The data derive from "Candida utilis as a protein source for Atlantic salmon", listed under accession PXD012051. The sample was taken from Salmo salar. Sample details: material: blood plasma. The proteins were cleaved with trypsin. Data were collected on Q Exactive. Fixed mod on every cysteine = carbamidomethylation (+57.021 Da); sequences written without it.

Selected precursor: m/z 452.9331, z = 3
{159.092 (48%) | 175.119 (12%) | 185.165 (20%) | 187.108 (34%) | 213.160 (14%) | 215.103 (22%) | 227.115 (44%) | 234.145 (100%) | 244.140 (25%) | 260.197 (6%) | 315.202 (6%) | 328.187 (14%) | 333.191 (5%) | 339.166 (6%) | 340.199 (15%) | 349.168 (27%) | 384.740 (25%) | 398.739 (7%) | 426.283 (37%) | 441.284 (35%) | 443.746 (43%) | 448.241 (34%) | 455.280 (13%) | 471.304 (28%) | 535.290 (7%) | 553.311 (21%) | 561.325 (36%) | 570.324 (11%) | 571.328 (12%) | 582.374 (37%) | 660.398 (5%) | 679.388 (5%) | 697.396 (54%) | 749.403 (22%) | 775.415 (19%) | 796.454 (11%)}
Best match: SRPLKDVLVDSK
How sure: confident
PTMs: none
Formula: C59H105N17O19
Mass error: +0.2 ppm
Intensity explained: 70%
Source protein: Fibrinogen alpha chain (LOC106578169, A0A1S3N9Y0)
Taxon: Salmo salar
Ion assignments: int VL-CO = 185.165 | int DV-CO = 187.108 | int VL = 213.160 | int DV = 215.103 | b2-NH3 = 227.115 | y2 = 234.145 | b2 = 244.140 | int DVL = 328.187 | b6-H2O++ = 340.199 | y3 = 349.168 | b7++ = 398.739 | y8-NH3++ = 443.746 | y4 = 448.241 | b8++ = 455.280 | b10-H2O++ = 553.311 | y5 = 561.325 | b5 = 582.374 | y6 = 660.398 | b6-H2O = 679.388 | b6 = 697.396 | y7 = 775.415 | b7 = 796.454